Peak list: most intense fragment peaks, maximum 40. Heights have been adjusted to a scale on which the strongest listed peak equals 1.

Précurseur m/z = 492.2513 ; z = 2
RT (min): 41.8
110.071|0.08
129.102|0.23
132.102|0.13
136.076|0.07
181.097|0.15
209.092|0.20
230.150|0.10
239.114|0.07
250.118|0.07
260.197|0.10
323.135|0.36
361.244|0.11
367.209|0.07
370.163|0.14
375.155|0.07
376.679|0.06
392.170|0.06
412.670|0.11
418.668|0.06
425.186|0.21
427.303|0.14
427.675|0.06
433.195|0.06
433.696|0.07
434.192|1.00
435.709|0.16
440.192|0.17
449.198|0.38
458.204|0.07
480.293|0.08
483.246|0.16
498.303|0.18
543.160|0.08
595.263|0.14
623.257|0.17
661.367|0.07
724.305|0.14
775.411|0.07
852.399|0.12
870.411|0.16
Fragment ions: 132.102 (y1), 260.197 (y2), 361.244 (y3), 498.303 (y4), 661.367 (y5), 775.411 (y6), 209.092 (b2), 323.135 (b3), 623.257 (b5), 724.305 (b6), 852.399 (b7), 480.293 (y4-H2O), 181.097 (a2), 595.263 (a5), 483.246 (prec-H2O++), 367.209 (internal-HTK), 110.071 (Imm-H), 136.076 (Imm-Y)
Candidate sequences:
1. [-17.0265]-QPNYHTKL (prob. 99%)
PTMs: cyclisation to pyroglutamate on the N-terminus
Error: +0.8 ppm
Explained intensity: 41%
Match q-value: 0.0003
From protein: Probable JmjC domain-containing histone demethylation protein 2C (JMJD1C, Q15652)
Protein positions: 1543-1550
Taxon: Homo sapiens
Stretches of unproven order: Q1-P2

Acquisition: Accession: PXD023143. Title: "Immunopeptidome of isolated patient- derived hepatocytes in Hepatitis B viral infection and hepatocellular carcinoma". Species of origin: Homo sapiens. Conditions of this sample: extract: HLA-I bound peptides (immunoprecipitation). The peptides were measured without protease digestion. MS2 spectra: HCD, acquired on Orbitrap Fusion Lumos.